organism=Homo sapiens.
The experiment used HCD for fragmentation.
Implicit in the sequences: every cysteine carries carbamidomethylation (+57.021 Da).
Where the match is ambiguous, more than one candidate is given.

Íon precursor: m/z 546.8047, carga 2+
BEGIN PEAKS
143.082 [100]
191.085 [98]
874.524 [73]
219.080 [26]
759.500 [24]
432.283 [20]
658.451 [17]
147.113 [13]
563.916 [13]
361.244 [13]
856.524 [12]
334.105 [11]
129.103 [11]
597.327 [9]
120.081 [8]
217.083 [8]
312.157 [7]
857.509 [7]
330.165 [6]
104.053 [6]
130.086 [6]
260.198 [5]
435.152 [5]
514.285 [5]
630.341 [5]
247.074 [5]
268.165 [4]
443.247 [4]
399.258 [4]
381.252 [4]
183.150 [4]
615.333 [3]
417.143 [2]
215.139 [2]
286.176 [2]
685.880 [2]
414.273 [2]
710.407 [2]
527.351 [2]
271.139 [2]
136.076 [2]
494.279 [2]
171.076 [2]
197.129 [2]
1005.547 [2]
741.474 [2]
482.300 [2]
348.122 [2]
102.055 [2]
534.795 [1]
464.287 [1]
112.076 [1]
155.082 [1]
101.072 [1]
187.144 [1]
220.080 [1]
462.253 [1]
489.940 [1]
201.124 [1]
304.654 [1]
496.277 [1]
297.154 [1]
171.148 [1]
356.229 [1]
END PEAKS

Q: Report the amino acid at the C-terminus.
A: The residue is lysine (K).

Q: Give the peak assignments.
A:
ion	m/z
y1 +K	147.113
y2 +L	260.198
y3 +T	361.244
y4 +A	432.283
y6 +LL	658.451
y7 +T	759.500
y8 +D	874.524
b2 +SM	219.080
b3 +D	334.105
b4 +T	435.152
y1-H2O	129.103
y1-NH3	130.086
y4-H2O	414.273
y5-H2O	527.351
y8-H2O	856.524
y8-NH3	857.509
y9-H2O 2+	494.279
b4-H2O	417.143
a2	191.085
TL-CO internal	187.144
TL-H2O internal	197.129
TL internal	215.139
DT internal	217.083
MD internal	247.074
LAT-H2O internal	268.165
LAT internal	286.176
DTL-H2O internal	312.157
DTL internal	330.165
MDT internal	348.122
TLLA internal	399.258
DTLL internal	443.247
imm M	104.053

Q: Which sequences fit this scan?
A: SMDTLLATLK 0.99

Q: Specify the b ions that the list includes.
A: b2, b3 and b4.

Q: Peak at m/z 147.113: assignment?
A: The annotation at m/z 147.113 is y1, which stands for the last residue (K), charge 1+.